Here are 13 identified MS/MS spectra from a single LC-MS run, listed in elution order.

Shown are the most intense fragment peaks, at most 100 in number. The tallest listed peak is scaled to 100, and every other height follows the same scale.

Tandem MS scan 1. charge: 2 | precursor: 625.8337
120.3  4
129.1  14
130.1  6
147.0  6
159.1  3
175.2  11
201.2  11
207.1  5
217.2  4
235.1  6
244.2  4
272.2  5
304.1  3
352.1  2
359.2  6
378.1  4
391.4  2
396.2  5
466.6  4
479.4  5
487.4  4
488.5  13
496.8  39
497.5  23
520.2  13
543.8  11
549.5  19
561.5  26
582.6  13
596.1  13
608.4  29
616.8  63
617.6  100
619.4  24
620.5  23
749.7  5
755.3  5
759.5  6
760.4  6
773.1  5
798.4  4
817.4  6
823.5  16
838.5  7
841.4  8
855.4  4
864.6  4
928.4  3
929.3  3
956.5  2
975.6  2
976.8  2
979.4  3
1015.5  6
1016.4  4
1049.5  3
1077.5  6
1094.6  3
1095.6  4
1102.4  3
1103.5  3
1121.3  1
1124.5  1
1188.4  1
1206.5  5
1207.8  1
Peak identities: y1 175.2; y2 272.2; y3 359.2; y7 798.4; y8 855.4; y9(2+) 496.8; y10(2+) 561.5; b3 396.2; b9 979.4; y8-17 838.5; y9-17 975.6; b3-18 378.1; precursor-18(2+) 616.8
Peptide call: EEHGGLIRSPR
P(correct): 99%
Calculated mass: 1249.6527 Da
Protein match: Splicing factor U2AF 65 kDa subunit (U2af2, P26369)
Protein positions: 71-81
Measured neutral mass: 1249.653 Da
Order not fixed by the main ion series: G5-R8

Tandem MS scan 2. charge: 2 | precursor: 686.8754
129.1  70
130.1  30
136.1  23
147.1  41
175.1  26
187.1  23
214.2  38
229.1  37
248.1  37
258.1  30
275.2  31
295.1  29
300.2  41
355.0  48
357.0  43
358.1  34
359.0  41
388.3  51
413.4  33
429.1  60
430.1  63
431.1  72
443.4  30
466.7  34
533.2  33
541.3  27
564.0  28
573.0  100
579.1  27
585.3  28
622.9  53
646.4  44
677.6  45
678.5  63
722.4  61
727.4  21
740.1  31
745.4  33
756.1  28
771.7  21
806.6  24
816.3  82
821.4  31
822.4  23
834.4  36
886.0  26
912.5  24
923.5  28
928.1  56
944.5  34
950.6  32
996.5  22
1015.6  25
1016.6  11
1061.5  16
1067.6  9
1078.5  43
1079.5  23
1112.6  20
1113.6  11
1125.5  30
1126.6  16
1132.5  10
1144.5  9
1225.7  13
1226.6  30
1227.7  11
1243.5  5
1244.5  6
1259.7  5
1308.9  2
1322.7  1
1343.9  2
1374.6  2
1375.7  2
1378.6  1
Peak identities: y1 147.1; y2 248.1; y4 533.2; y5 646.4; y6 745.4; y7 816.3; y8 944.5; y9 1015.6; y10 1144.5; y10(2+) 573.0; y11 1259.7; b2 229.1; b4 429.1; b9 996.5; b10 1125.5; b11 1226.6; y1-18 129.1; b7 or y6-18 727.4; precursor-18(2+) 677.6; y9 iso1 1016.6; b11 iso1 1227.7
Peptide call: LDEAQAVLRETK
P(correct): 99%
Calculated mass: 1371.7358 Da
Protein match: Protein KIBRA (Wwc1, Q5SXA9)
Protein positions: 211-222
Measured neutral mass: 1371.736 Da
Order not fixed by the main ion series: none

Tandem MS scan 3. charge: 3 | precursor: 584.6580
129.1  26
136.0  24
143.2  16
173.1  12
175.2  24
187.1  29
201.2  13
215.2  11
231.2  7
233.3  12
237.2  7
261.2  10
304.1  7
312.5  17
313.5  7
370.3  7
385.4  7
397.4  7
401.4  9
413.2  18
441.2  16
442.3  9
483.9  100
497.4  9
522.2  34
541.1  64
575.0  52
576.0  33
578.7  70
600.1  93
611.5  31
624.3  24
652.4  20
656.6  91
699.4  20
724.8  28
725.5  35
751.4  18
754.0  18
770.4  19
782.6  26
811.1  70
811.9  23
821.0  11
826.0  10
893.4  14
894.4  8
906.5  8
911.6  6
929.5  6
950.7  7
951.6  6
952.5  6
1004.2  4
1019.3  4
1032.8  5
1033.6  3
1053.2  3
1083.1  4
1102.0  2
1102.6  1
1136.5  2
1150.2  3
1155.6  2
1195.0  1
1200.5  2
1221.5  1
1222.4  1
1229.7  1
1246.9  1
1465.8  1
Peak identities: y1 175.2; y3 401.4; y3(2+) 201.2; y6 699.4; y8 929.5; y10(2+) 600.1; y11(2+) 656.6; y12(3+) 483.9; y13(2+) 782.6; y13(3+) 522.2; y14(2+) 811.1; y14(3+) 541.1; b3 304.1; b4 441.2; y4-17 497.4; y8-18 911.6; b8-18 906.5; a4 413.2; y12(2+) or b13-17(2+) 724.8; precursor-18(3+) 578.7
Peptide call: MGDHIIRTEQGLLLR
P(correct): 99%
Calculated mass: 1750.9512 Da
Protein match: Semaphorin-3A (Sema3a, O08665)
Protein positions: 624-638
Measured neutral mass: 1750.952 Da
Order not fixed by the main ion series: I6-R7, T8-E9, Q10-L12

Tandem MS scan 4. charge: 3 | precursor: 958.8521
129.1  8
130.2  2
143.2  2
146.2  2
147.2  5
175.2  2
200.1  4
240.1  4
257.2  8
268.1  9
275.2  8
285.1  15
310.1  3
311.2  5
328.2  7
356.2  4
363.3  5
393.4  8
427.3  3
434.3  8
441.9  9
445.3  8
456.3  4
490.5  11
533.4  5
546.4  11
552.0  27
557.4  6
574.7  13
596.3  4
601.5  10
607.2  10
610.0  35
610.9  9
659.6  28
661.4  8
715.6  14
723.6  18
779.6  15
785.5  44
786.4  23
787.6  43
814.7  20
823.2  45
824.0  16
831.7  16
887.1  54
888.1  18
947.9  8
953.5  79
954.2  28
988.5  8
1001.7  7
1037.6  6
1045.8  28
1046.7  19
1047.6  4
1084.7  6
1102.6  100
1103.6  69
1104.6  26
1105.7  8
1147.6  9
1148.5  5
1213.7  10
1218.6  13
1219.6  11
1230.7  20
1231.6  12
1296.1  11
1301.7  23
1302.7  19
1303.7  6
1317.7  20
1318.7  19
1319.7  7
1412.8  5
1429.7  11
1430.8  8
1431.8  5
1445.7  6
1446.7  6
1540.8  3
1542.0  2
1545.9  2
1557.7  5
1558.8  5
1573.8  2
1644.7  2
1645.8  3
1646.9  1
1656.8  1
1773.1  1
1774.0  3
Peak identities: y1 147.2; y2 275.2; y4 445.3; y5 546.4; y10 1102.6; y10(2+) 552.0; y11 1230.7; y12 1301.7; y13 1429.7; y13(2+) 715.6; y14 1557.7; y14(2+) 779.6; y15 1656.8; y20(2+) 1045.8; y24(2+) 1296.1; b2 285.1; b6 785.5; b6(2+) 393.4; b7(2+) 441.9; b8(2+) 490.5; b10 1147.6; b11 1218.6; b11(2+) 610.0; b12 1317.7; b13 1445.7; b13(2+) 723.6; b14 1573.8; b15 1644.7; b15(2+) 823.2; b16(2+) 887.1; y1-18 129.1; y4-18 427.3; y10-18 1084.7; y11-17 1213.7; y13-17 1412.8; y14-17 1540.8; b2-17 268.1; a2 or y2-18 257.2; b12(2+) or y6 659.6; b14(2+) or y7 787.6; b6 iso1 786.4; y10 iso1 1103.6; b10 iso1 1148.5; b11 iso1 1219.6; y11 iso1 1231.6; y12 iso1 1302.7; b12 iso1 1318.7; y13 iso1 1430.8; b13 iso1 1446.7; y14 iso1 1558.8
Peptide call: QRPFQQPPPAAVQQAQPMSQITGLKK
P(correct): 98%
Calculated mass: 2873.5334 Da
Protein match: 3',5'-cyclic-AMP phosphodiesterase 4A (Pde4a, O89084)
Protein positions: 302-327
Measured neutral mass: 2873.534 Da
Order not fixed by the main ion series: Q1-R2, P3-Q6, P9-A10, P17-I21, G23-L24

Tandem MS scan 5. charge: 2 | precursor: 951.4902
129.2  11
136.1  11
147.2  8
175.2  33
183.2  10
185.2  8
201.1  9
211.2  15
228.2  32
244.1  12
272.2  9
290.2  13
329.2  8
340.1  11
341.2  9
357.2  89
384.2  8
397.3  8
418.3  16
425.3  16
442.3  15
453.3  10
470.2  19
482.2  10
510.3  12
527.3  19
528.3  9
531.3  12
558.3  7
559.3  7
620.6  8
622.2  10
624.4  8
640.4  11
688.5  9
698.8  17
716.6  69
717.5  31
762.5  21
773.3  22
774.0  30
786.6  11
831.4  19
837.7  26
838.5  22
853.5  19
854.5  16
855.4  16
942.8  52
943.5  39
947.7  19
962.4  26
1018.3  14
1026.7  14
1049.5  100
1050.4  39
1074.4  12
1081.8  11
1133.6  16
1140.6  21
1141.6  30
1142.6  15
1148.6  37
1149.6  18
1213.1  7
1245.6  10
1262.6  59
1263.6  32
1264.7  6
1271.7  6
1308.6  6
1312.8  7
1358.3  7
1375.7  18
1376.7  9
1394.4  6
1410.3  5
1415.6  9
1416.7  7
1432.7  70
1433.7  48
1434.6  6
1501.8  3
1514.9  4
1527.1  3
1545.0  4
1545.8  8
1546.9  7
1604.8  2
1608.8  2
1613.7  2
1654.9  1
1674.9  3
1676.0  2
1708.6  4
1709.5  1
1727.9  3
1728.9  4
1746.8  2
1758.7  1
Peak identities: y1 175.2; y2 290.2; y3 418.3; y4 531.3; y6 716.6; y7 831.4; y8 962.4; y9 1049.5; y10 1148.6; y11 1262.6; y12 1375.7; y12(2+) 688.5; y13 1432.7; y14 1545.8; y14(2+) 773.3; y15 1674.9; b2 228.2; b3 357.2; b4 470.2; b5 527.3; b6 640.4; b8 853.5; b16 1727.9; y2-18 272.2; y11-17 1245.6; y13-17 1415.6; b2-17 211.2; b3-17 340.1; b4-17 453.3; b5-17 510.3; a3 329.2; a4 442.3; precursor-18(2+) 942.8; precursor-17(2+) 943.5; y6 iso1 717.5; y9 iso1 1050.4; y10 iso1 1149.6; y11 iso1 1263.6; y12 iso1 1376.7; y13-17 iso1 1416.7; y13 iso1 1433.7; y14 iso1 1546.9; y15 iso1 1676.0
Peptide call: LNEIGLNVSMDGQLKDR
P(correct): 99%
Calculated mass: 1900.9677 Da
Measured neutral mass: 1900.966 Da
Order not fixed by the main ion series: L1-N2, G12-Q13

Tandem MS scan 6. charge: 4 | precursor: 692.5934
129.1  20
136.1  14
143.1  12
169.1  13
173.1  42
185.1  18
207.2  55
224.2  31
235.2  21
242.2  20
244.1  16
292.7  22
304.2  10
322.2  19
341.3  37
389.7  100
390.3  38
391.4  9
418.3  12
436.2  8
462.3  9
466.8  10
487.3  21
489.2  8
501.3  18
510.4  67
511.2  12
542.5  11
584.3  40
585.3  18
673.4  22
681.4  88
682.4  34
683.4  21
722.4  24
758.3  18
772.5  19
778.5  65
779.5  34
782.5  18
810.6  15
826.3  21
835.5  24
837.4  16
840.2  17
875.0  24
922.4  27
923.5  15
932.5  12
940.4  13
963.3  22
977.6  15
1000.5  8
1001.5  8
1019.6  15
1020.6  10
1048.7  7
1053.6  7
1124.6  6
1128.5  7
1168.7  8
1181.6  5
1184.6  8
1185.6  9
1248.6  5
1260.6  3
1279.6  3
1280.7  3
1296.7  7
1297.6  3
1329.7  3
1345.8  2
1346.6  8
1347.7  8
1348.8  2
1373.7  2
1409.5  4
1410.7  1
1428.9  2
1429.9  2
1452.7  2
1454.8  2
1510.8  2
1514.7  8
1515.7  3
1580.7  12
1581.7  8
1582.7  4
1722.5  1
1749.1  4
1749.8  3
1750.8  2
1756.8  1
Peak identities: y4 390.3; y5 487.3; y5(2+) 244.1; y6 584.3; y6(2+) 292.7; y7 681.4; y7(2+) 341.3; y8 778.5; y8(2+) 389.7; y9 835.5; y9(2+) 418.3; y10 922.4; y11 1019.6; y11(2+) 510.4; y24(3+) 772.5; b2 235.2; b3 322.2; b10 1124.6; b11 1280.7; b13 1452.7; b15 1580.7; b17(2+) 875.0; b3-18 304.2; a2 207.2; y4 iso1 391.4; y6 iso1 585.3; y7 iso1 682.4; y8 iso1 779.5; y11 iso1 1020.6; b15 iso1 1581.7
Peptide call: SFSMQDLTTIRGDGAPAPSGPPPPGTGR
P(correct): 99%
Calculated mass: 2766.3395 Da
Protein match: Receptor expression-enhancing protein 1 (Reep1, Q8BGH4)
Protein positions: 150-177
Measured neutral mass: 2766.344 Da
Order not fixed by the main ion series: S1-F2, Q5-I10, G12-D13, G14-A15, P16-A17, G25-R28

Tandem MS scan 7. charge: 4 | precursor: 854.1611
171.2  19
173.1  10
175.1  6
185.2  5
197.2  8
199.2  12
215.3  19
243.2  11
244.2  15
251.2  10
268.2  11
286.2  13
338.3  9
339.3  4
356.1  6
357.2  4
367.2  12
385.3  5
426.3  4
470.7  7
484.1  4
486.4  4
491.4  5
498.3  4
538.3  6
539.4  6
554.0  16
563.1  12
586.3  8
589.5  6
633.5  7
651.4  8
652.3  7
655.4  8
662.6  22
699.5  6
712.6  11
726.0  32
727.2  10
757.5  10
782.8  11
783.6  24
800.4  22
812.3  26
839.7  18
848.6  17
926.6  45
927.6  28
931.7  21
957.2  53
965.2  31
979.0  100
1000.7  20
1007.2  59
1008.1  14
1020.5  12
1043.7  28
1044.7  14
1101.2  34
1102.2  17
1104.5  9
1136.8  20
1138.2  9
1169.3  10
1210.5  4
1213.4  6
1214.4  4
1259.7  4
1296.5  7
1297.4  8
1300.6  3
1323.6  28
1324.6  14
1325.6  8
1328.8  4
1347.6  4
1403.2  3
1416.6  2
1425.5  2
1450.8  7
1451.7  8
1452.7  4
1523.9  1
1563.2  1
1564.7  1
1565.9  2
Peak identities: y1 175.1; y4 491.4; y12 1450.8; y12(2+) 726.0; y13 1564.7; y13(2+) 782.8; y14(2+) 839.7; y16(2+) 926.6; y18(2+) 1043.7; y19(2+) 1101.2; y20(2+) 1136.8; b2 251.2; b3 338.3; b5 538.3; b6 651.4; b9(2+) 470.7; b12 1213.4; b6-18 633.5; a13 1300.6; b12 iso1 1214.4; y12 iso1 1451.7
Peptide call: LHSLSISSDTTADSFSSLNPEEQEALYMKGR
P(correct): 99%
Calculated mass: 3412.6093 Da
Protein match: Oxysterol-binding protein (Osbpl7, A2A716)
Protein positions: 347-377
Measured neutral mass: 3412.615 Da
Order not fixed by the main ion series: L1-H2, L4-S5, S7-D9, S14-F15, P20-Y27, M28-G30

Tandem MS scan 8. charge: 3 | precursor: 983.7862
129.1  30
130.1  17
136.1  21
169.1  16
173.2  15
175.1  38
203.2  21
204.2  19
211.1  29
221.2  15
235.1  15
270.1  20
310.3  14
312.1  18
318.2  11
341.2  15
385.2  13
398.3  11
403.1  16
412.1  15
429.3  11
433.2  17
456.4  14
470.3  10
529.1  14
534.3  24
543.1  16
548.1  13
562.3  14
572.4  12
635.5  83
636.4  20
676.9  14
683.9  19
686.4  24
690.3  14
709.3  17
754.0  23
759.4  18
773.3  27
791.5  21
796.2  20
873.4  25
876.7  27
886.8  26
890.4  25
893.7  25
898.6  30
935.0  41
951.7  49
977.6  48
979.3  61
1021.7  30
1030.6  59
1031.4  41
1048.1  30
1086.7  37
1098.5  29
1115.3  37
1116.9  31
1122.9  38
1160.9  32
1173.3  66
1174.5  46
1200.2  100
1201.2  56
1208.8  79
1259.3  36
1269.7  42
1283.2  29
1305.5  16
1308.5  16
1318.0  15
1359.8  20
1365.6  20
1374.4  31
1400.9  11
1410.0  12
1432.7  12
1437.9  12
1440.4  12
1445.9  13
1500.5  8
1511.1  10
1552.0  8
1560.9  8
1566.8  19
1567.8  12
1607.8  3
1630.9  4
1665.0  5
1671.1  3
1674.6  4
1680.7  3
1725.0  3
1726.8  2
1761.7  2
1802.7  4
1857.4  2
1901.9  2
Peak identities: y7 773.3; y13 1269.7; y13(2+) 635.5; y16 1566.8; y19 1901.9; y19(2+) 951.7; y21(2+) 1030.6; y24(2+) 1173.3; y25(2+) 1208.8; y26(2+) 1259.3; y28(2+) 1374.4; y29(2+) 1410.0; b2 203.2; b3 318.2; b4 433.2; b5 534.3; b9 890.4; b17 1680.7; y11-17 1098.5; y21-18(2+) 1021.7; y29-18(2+) 1400.9; y1 or a2 175.1; y11 or y23(2+) 1115.3; y16 iso1 1567.8
Peptide call: MADDTADGLSAPHTPVTPGAASLCSFSSSR
P(correct): 99%
Calculated mass: 2948.3280 Da
Protein match: Inactive rhomboid protein 1 (Rhbdf1, Q6PIX5)
Protein positions: 167-196
Measured neutral mass: 2948.337 Da
Order not fixed by the main ion series: D7-L9, S10-A11, P12-T14, P15-T17, P18-L23, C24-R30

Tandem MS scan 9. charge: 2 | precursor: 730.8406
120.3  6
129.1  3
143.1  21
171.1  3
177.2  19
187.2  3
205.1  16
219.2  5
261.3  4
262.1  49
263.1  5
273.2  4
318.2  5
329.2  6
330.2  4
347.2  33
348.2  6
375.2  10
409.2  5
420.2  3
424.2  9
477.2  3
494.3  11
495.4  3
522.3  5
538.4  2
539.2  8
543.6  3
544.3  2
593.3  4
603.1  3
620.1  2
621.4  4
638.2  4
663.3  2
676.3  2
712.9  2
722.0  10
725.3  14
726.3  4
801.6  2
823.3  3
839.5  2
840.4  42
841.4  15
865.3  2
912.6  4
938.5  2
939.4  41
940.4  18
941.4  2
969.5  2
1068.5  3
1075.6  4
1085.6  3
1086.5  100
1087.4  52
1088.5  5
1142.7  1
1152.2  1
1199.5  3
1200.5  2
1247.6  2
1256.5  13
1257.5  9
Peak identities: y4 424.2; y5 539.2; y6 638.2; y7 725.3; y8 840.4; y9 939.4; y10 1086.5; y12 1256.5; b2 205.1; b3 262.1; b4 375.2; b5 522.3; b6 621.4; y1-18 129.1; y10-18 1068.5; b2-18 187.2; a2 177.2; a4 347.2; a5 494.3; a6 593.3; precursor-18(2+) 722.0; y7 iso1 726.3; y8 iso1 841.4; y9 iso1 940.4; y10 iso1 1087.4; y12 iso1 1257.5
Peptide call: GFGIFVDSVDSCSK
P(correct): 99%
Calculated mass: 1459.6653 Da
Protein match: Rap guanine nucleotide exchange factor 2 (Rapgef2, Q8CHG7)
Protein positions: 408-421
Measured neutral mass: 1459.667 Da
Order not fixed by the main ion series: G1-F2, S11-K14

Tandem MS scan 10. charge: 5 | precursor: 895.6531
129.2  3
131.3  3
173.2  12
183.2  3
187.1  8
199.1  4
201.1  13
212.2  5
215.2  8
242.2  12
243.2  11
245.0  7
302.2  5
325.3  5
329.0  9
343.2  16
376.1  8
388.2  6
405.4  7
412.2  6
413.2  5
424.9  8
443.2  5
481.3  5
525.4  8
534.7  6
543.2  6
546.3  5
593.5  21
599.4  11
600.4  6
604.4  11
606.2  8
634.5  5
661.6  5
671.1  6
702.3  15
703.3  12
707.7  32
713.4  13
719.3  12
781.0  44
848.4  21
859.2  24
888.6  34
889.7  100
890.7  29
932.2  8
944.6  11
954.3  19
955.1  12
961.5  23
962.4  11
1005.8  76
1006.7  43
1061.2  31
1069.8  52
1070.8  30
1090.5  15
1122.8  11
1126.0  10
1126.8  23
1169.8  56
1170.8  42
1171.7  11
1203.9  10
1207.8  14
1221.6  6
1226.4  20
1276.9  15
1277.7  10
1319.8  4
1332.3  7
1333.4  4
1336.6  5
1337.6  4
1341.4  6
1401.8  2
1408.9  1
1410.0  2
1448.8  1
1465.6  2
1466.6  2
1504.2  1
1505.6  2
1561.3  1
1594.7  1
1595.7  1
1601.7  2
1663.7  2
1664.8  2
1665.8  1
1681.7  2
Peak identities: y3 343.2; y5 599.4; y11 1207.8; y11(2+) 604.4; y17(2+) 889.7; y18(2+) 954.3; y19(2+) 1005.8; y20(2+) 1069.8; y20(3+) 713.4; y21(2+) 1126.0; y22(2+) 1169.8; y23(2+) 1226.4; y24(2+) 1276.9; y26(3+) 932.2; b3 405.4; b5 606.2; b6 719.3; b7 848.4; b8 961.5; b8(2+) 481.3; b9 1090.5; b10 1221.6; b11 1336.6; b12 1465.6; b13 1594.7; b14 1681.7; y1-18 129.2; y3-18 325.3; b3-17 388.2; b6-17 702.3; b8 iso1 962.4; b11 iso1 1337.6; b12 iso1 1466.6; b13 iso1 1595.7
Peptide call: QYLSNLELEMDEESLQTLSLQCEPATSTLPKNPGDKKPVK
P(correct): 98%
Calculated mass: 4473.2295 Da
Protein match: Rap guanine nucleotide exchange factor 2 (Rapgef2, Q8CHG7)
Protein positions: 979-1018
Measured neutral mass: 4473.229 Da
Order not fixed by the main ion series: Q1-L3, S4-N5, L15-Q16, P24-L29, P30-D35, P38-K40

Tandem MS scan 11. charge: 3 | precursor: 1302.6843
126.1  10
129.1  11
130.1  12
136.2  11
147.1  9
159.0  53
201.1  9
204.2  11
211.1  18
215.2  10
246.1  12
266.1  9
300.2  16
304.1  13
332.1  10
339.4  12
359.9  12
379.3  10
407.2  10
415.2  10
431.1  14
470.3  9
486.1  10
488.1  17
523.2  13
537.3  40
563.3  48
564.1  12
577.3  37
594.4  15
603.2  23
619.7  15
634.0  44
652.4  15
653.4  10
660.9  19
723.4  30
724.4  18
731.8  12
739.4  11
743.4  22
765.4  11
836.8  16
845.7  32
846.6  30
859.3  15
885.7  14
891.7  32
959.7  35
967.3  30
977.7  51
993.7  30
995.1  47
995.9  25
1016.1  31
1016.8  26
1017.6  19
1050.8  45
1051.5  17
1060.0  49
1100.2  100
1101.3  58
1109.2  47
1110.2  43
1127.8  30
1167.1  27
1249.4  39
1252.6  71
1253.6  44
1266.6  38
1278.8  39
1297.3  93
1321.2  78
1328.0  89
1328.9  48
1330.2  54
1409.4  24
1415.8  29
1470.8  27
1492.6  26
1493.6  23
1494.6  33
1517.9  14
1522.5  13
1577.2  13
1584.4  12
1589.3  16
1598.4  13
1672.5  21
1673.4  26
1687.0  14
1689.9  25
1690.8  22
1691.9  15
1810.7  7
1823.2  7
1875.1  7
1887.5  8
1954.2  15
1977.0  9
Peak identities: y1 147.1; y2 246.1; y4 537.3; y5 652.4; y6 739.4; y11 1252.6; y18(2+) 995.1; y24(2+) 1321.2; y31(2+) 1672.5; b4 563.3; b10(2+) 577.3; b11 1266.6; b11(2+) 634.0; b13(2+) 731.8; b17(2+) 959.7; b18(2+) 1016.1; b19(2+) 1060.0; b24(2+) 1328.0; b24(3+) 885.7; b27(2+) 1470.8; b29(2+) 1584.4; y1-17 130.1; a1 or y1-18 129.1; b15(2+) or y15(2+) 845.7; b20-18(2+) or y20-18(2+) 1100.2; y20(2+) or b20(2+) 1109.2; y15 or b15 1689.9; Imm-Y 136.2; b4 iso1 564.1; y11 iso1 1253.6
Peptide call: RYQDAPGVEHIPVVQIDLSVPLKVPGMPMSDQYVK
P(correct): 99%
Calculated mass: 3905.0220 Da
Protein match: AP-3 complex subunit delta-1 (Ap3d1, O54774)
Protein positions: 692-726
Measured neutral mass: 3905.031 Da
Order not fixed by the main ion series: R1-D4, A5-H10, P12-V13, V14-D17, V20-V24, P25-M27, P28-M29, Q32-Y33

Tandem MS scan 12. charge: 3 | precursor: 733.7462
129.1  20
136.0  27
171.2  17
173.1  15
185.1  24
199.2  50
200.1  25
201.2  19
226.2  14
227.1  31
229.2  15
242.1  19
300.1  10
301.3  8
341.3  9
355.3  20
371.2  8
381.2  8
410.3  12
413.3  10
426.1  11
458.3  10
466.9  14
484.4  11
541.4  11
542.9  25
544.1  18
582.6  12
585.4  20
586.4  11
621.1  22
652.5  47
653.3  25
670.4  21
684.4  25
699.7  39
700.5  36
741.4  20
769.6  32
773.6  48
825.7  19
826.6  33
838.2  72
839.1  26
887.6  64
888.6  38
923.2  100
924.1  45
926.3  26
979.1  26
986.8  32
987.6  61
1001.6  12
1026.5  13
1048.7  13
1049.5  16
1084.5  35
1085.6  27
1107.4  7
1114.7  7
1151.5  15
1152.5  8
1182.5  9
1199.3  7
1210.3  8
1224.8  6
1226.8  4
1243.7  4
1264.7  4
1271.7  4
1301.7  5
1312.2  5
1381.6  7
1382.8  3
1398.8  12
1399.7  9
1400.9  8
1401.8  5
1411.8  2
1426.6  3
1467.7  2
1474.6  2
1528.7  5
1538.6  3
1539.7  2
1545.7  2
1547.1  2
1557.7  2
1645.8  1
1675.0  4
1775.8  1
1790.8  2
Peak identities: y3 381.2; y10 1301.7; y11 1398.8; y11(2+) 699.7; y12 1545.7; y12(2+) 773.6; y13 1675.0; y13(2+) 838.2; y14(2+) 887.6; y15(2+) 923.2; y16(2+) 986.8; b2 227.1; b3 355.3; b4 426.1; y1-18 129.1; a2 199.2; Imm-Y 136.0; y11 iso1 1399.7
Peptide call: ILQAVEFPFLVRLEYSFK
P(correct): 99%
Calculated mass: 2198.2140 Da
Protein match: cAMP-dependent protein kinase catalytic subunit beta (Prkacb, P68181)
Protein positions: 95-112
Measured neutral mass: 2198.217 Da
Order not fixed by the main ion series: F9-Y15, S16-K18

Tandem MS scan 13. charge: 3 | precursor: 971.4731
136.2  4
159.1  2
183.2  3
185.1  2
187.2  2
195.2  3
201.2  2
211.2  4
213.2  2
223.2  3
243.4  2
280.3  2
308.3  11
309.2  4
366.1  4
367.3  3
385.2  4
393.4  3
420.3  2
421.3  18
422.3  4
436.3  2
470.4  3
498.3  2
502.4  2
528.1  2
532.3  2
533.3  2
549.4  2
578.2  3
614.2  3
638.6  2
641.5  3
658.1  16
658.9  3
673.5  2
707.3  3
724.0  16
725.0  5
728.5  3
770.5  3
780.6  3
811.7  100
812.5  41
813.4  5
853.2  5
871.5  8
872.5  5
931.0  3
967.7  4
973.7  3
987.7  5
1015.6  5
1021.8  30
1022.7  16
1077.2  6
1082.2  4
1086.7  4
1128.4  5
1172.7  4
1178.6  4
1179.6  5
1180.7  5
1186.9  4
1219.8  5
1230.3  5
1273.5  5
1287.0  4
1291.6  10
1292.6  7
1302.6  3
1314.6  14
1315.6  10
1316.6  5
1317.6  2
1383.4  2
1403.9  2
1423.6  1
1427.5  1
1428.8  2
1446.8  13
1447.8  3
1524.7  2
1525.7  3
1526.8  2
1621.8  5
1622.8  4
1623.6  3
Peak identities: y5 641.5; y7(2+) 421.3; y9 1015.6; y12 1314.6; y12(2+) 658.1; y14 1524.7; y15 1621.8; y15(2+) 811.7; y19(2+) 1021.8; b3 366.1; b5 614.2; b7 871.5; b10 1178.6; b11 1291.6; a2 223.2; Imm-Y 136.2; b7 iso1 872.5; b11 iso1 1292.6; y12 iso1 1315.6; y15 iso1 1622.8
Peptide call: SYDFTEQPPIIPPLPSDSSSLLCYSR
P(correct): 99%
Calculated mass: 2911.3950 Da
Protein match: Pleckstrin homology domain containing, family A member 5 (Plekha5, E9Q6H8)
Protein positions: 917-942
Measured neutral mass: 2911.397 Da
Order not fixed by the main ion series: S1-D3, F4-T5, E6-Q7, P8-I10, P13-L14, P15-D17, S20-L21, L22-R26

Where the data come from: The sample is from Mus musculus. The study seeks binding partners of the synaptic protein CTNND2 (delta-catenin) in developing synapses. Synaptic membrane fractions from postnatal day 15 mouse brains were immunoprecipitated with an anti-CTNND2 antibody or control rabbit IgG, and the bound proteins were identified by LC-MS/MS. Proteolysis was carried out with trypsin. Spectra were recorded on Orbitrap Fusion using HCD fragmentation. Expect fragment mass errors of up to 0.5 m/z.